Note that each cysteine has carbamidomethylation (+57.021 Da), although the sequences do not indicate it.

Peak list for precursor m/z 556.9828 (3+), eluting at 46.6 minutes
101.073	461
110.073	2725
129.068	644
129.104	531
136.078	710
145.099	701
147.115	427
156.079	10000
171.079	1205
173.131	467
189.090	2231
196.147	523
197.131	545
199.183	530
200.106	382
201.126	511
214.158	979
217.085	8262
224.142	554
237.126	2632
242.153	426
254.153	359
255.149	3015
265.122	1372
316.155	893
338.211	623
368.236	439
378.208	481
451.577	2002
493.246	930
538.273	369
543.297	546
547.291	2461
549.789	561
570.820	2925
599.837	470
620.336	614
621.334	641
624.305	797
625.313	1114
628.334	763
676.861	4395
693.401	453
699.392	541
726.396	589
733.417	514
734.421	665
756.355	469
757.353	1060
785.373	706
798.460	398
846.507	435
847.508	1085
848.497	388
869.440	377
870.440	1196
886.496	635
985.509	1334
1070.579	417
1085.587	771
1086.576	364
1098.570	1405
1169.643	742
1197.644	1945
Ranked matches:
1) ATVAQLPDHIVVSYR - 60%
Observed mass: 1667.927 Da
Fragment assignments:
101.073	461 (unknown)
110.073	2725 (imm. H)
129.068	644 (unknown)
129.104	531 (unknown)
136.078	710 (imm. Y)
145.099	701 (a(2)+)
147.115	427 (unknown)
156.079	10000 (unknown)
171.079	1205 (unknown)
173.131	467 (unknown)
189.090	2231 (unknown)
196.147	523 (unknown)
197.131	545 (unknown)
199.183	530 (unknown)
200.106	382 (unknown)
201.126	511 (unknown)
214.158	979 (unknown)
217.085	8262 (unknown)
224.142	554 (unknown)
237.126	2632 (unknown)
242.153	426 (unknown)
254.153	359 (b(3)-H2O+)
255.149	3015 (unknown)
265.122	1372 (unknown)
316.155	893 (unknown)
338.211	623 (unknown)
368.236	439 (unknown)
378.208	481 (unknown)
451.577	2002 (unknown)
493.246	930 (unknown)
538.273	369 (unknown)
543.297	546 (y(9)++)
547.291	2461 (unknown)
549.789	561 (unknown)
570.820	2925 (unknown)
599.837	470 (y(10)++)
620.336	614 (unknown)
621.334	641 (unknown)
624.305	797 (unknown)
625.313	1114 (unknown)
628.334	763 (unknown)
676.861	4395 (unknown)
693.401	453 (unknown)
699.392	541 (y(12)++)
726.396	589 (unknown)
733.417	514 (unknown)
734.421	665 (unknown)
756.355	469 (unknown)
757.353	1060 (unknown)
785.373	706 (unknown)
798.460	398 (unknown)
846.507	435 (unknown)
847.508	1085 (unknown)
848.497	388 (unknown)
869.440	377 (unknown)
870.440	1196 (unknown)
886.496	635 (unknown)
985.509	1334 (unknown)
1070.579	417 (unknown)
1085.587	771 (y(9)+)
1086.576	364 (unknown)
1098.570	1405 (unknown)
1169.643	742 (unknown)
1197.644	1945 (unknown)

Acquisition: Conditions of this sample: material: bacterial cells; medium: meat simulation medium; time: exponential growth phase. Digestion: trypsin. For these measurements the instrument was Q Exactive HF-X and fragmentation was done by HCD.